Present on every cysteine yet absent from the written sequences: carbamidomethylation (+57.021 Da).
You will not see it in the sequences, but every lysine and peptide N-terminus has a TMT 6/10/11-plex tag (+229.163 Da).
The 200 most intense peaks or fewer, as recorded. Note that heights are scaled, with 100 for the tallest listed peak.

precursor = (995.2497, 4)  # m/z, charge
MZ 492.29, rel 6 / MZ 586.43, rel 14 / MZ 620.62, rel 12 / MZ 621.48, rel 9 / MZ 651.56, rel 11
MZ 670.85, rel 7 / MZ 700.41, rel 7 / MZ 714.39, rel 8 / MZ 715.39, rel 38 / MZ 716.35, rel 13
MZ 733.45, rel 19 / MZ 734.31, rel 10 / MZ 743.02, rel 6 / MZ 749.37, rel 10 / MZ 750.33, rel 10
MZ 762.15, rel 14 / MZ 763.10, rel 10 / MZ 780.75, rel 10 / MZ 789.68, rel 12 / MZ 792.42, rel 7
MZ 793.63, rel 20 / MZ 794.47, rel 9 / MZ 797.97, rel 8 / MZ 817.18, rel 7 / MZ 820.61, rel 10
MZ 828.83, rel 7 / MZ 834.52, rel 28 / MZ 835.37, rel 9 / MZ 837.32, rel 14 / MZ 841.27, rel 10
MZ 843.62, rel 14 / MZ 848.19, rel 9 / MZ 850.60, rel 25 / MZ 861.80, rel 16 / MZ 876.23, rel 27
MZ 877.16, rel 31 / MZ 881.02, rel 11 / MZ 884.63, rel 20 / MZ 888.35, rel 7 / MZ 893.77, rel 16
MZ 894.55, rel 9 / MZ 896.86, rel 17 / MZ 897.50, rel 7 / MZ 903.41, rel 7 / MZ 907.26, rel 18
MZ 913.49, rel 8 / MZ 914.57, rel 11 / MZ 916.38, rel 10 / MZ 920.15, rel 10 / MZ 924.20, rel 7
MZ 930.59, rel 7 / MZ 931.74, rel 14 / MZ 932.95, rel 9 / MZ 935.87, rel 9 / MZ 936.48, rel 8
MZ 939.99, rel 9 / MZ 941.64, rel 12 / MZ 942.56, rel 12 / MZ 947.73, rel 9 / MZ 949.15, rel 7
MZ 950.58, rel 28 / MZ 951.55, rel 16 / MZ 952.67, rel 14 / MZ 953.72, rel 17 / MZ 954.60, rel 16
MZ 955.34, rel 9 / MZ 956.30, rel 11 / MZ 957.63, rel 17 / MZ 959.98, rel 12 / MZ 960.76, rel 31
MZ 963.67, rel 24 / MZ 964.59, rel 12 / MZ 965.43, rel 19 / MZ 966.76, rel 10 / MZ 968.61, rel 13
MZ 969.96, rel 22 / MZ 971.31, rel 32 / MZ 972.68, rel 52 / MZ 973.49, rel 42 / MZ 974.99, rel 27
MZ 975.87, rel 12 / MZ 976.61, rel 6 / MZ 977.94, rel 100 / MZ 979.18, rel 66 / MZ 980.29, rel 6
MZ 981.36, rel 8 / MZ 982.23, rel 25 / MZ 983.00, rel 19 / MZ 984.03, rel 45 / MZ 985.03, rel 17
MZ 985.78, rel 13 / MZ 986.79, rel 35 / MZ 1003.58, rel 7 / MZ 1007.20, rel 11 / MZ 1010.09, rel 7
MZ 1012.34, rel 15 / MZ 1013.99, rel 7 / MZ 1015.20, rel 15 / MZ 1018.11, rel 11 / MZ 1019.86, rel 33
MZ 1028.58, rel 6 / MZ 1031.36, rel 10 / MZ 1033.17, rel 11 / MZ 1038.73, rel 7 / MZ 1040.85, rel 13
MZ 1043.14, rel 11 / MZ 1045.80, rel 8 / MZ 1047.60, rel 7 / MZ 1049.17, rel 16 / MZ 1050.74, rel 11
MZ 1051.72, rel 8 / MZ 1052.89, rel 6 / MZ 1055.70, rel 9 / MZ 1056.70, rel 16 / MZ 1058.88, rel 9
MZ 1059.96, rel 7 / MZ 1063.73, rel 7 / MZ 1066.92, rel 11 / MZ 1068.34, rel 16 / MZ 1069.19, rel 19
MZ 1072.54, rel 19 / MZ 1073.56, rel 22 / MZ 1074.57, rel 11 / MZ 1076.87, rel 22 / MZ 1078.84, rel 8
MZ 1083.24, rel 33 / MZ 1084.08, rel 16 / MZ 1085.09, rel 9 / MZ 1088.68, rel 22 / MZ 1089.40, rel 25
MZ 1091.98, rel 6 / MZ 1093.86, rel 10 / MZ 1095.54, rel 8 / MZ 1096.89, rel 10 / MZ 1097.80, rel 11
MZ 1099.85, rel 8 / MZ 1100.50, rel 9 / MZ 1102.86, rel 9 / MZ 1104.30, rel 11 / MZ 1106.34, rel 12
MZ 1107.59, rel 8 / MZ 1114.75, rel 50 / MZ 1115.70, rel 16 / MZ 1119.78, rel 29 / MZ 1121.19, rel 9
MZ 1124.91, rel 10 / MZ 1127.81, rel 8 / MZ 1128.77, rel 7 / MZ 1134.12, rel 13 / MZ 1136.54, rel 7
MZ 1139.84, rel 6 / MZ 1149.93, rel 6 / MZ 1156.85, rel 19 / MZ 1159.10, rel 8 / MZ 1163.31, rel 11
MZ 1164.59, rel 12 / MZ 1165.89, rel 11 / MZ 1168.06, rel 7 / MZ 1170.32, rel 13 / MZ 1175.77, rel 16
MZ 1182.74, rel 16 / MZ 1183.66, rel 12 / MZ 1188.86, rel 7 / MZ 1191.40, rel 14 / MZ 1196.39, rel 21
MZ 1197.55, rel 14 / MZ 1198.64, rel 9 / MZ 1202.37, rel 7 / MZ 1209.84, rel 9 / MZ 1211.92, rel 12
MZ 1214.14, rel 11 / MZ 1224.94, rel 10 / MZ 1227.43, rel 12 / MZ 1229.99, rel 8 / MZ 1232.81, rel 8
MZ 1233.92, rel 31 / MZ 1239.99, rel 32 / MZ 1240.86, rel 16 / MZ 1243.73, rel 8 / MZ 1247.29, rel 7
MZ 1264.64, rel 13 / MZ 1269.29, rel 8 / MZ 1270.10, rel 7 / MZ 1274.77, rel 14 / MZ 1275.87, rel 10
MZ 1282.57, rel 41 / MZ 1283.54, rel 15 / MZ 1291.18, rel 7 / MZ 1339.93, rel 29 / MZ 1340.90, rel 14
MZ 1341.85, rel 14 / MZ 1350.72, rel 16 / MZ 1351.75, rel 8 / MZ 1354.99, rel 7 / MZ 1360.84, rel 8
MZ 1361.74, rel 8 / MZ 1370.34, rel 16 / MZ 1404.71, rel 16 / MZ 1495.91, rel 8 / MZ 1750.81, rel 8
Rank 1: AGELDQALGRPFTLSISNQYGDDEVTHTLQTESR
Certainty: very high, 99%
Monoisotopic mass: 3976.9606 Da
Precursor mass error: +2.3 ppm
Share of listed intensity explained: 14%
Cleavages seen: 16 of 33
From protein: Rhotekin (RTKN, Q9BST9)
Stretches of unproven order: A1-D5, Q6-A7, L8-F12, L14-N18, E24-V25, L29-Q30, T31-E32, S33-R34
Ion assignments: 492.29 y_4, 715.39 b_5, 716.35 b_5 isotope, 733.45 y_6, 734.31 y_6 isotope, 743.02 b_12(2+), 793.63 b_13(2+), 834.52 y_7, 835.37 y_7 isotope, 897.50 b_7-17, 914.57 b_7, 971.31 y_8, 1050.74 b_18(2+), 1072.54 y_9, 1114.75 b_19(2+), 1196.39 b_20(2+), 1224.94 b_21(2+), 1239.99 b_32(3+), 1282.57 b_22(2+), 1339.93 b_23(2+), 1750.81 y_15

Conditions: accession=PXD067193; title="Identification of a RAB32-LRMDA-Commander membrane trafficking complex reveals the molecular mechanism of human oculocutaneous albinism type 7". Sample: Homo sapiens. Experimental condition: material: GFP-trap pulldown from cultured cells; treatment: GFP-trap pull-down; method: TMT 10plex, high-pH fractionated, SPS-MS3, Proteome Discoverer result file. Proteins were digested with trypsin. The fragments were produced by CID. Fragment m/z values are accurate only to about 0.5.